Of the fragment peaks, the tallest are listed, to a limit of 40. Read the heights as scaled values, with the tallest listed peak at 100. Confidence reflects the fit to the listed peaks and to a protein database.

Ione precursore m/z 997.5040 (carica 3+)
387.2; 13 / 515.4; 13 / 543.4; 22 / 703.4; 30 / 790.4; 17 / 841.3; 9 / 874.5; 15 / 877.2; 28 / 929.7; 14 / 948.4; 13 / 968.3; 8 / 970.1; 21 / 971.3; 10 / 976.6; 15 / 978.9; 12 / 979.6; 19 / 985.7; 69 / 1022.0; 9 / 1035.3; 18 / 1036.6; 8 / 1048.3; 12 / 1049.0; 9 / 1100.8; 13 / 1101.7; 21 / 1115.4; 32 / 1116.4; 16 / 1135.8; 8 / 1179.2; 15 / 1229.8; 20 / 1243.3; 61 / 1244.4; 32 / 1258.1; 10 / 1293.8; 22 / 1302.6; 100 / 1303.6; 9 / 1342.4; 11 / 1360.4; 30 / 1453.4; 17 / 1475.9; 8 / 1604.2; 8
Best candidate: [+229.1629]-LTVC[+57.0215]PESVQPLSSQSLSASSSTGADPR
Confidence: 0.90
Elemental formula: C121[13C]4H209N34[15N]O47S
Calculated monoisotopic mass: 2989.4865 Da
Explained intensity: 56%
Species: Mus musculus
Observed mass: 2989.490 Da
Order not fixed by the main ion series: L1-V3, C4-V8, P10-L16, S20-A24, P26-R27
Fragment assignments:
387.2; 13 = y3 / 515.4; 13 = y5 or a3 / 543.4; 22 = b3 / 703.4; 30 = y7 or b4 / 790.4; 17 = y8 / 841.3; 9 = ? / 874.5; 15 = y18²⁺ / 877.2; 28 = y9 / 929.7; 14 = b6 or y19-H2O²⁺ / 948.4; 13 = y10 / 968.3; 8 = ? / 970.1; 21 = ? / 971.3; 10 = ? / 976.6; 15 = ? / 978.9; 12 = b16²⁺ or y20-H2O²⁺ / 979.6; 19 = ? / 985.7; 69 = ? / 1022.0; 9 = b17²⁺ / 1035.3; 18 = y11 / 1036.6; 8 = ? / 1048.3; 12 = ? / 1049.0; 9 = ? / 1100.8; 13 = ? / 1101.7; 21 = ? / 1115.4; 32 = b8 / 1116.4; 16 = b8 M+1 / 1135.8; 8 = b20-H2O²⁺ or y23-H2O²⁺ / 1179.2; 15 = b21-H2O²⁺ / 1229.8; 20 = b22-H2O²⁺ / 1243.3; 61 = ? / 1244.4; 32 = ? / 1258.1; 10 = b23-H2O²⁺ / 1293.8; 22 = b24-H2O²⁺ / 1302.6; 100 = b24²⁺ / 1303.6; 9 = ? / 1342.4; 11 = ? / 1360.4; 30 = b25²⁺ / 1453.4; 17 = ? / 1475.9; 8 = ? / 1604.2; 8 = ?

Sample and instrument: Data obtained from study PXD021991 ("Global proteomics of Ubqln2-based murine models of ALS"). The study's record names Homo sapiens and Mus musculus. The peptides result from digestion with trypsin. The fragments were produced by CID. MS2 resolution: low (0.5 m/z tolerance).